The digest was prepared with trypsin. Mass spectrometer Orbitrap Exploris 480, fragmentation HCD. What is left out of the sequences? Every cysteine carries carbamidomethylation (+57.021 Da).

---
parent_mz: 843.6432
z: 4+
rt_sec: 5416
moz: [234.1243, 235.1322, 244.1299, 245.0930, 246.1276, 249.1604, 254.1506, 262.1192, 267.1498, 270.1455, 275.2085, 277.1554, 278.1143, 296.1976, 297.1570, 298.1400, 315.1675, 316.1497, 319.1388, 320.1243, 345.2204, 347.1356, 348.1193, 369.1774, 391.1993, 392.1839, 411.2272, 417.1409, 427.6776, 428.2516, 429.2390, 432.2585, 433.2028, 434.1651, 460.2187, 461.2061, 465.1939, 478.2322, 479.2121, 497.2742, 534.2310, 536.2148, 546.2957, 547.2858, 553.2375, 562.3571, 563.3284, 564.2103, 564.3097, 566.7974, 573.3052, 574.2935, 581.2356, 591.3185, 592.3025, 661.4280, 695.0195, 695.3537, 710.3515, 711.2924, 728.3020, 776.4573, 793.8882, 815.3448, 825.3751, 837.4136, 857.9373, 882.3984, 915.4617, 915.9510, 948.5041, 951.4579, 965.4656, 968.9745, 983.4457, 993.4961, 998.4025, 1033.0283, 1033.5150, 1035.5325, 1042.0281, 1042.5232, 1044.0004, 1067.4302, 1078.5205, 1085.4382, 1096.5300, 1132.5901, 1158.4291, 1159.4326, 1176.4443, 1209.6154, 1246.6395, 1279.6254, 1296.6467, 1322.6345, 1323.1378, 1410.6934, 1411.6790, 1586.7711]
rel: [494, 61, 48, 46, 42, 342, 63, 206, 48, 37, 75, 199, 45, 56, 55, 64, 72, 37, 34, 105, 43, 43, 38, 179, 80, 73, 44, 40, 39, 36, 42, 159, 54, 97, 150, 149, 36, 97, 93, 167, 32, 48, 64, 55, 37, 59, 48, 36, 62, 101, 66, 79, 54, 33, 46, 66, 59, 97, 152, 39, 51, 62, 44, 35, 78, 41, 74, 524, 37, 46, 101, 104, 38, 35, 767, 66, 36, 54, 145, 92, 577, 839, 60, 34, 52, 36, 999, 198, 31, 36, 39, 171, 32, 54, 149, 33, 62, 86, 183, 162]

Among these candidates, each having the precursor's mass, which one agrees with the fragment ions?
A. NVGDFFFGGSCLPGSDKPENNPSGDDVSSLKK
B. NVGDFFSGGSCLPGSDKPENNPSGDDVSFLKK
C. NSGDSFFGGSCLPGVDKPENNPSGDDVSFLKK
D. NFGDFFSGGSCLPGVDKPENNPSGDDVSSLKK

D (NFGDFFSGGSCLPGVDKPENNPSGDDVSSLKK). Counting the matched b and y ions gives 13 for A, 2 for B, 2 for C and 24 for D.

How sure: 99%
Assignments: 1042.5232 y20 2+ isotope, 1042.0281 y20 2+, 234.1243 a2, 262.1192 b2, 1132.5901 y11, 369.1774 int PGVD, 497.2742 int PGVDK, 1586.7711 y15, 1033.5150 y20-NH3 2+, 320.1243 int FGD, 948.5041 y9, 566.7974 y11 2+, 695.3537 y20 3+ isotope, 434.1651 b4, 1035.5325 y10, 275.2085 y2, 857.9373 y16 2+, 661.4280 y6, 993.4961 y19 2+, 254.1506 int PGV, 1323.1378 y26 2+ isotope, 776.4573 y7, 562.3571 y5, 695.0195 y20 3+, 1033.0283 y20-H2O 2+, 581.2356 b5, 728.3020 b6, 245.0930 b2-NH3, 793.8882 y15 2+, 417.1409 b4-NH3, 1176.4443 b11, 915.4617 y17 2+, 998.4025 b10-H2O, 1159.4326 b11-H2O isotope, 564.2103 b5-NH3, 815.3448 b7, 319.1388 b3, 1322.6345 y26 2+, 1246.6395 y12, 1158.4291 b11-H2O
Probably co-isolated: LYNSILTGDYDSAVR, charge 2, m/z 843.92; its peaks: 277.1554 b2, 391.1993 b3, 432.2585 y4, 478.2322 b4, 547.2858 y5, 591.3185 b5, 710.3515 y6, 825.3751 y7, 882.3984 y8, 983.4457 y9, 1096.5300 y10, 1209.6154 y11, 1296.6467 y12, 1410.6934 y13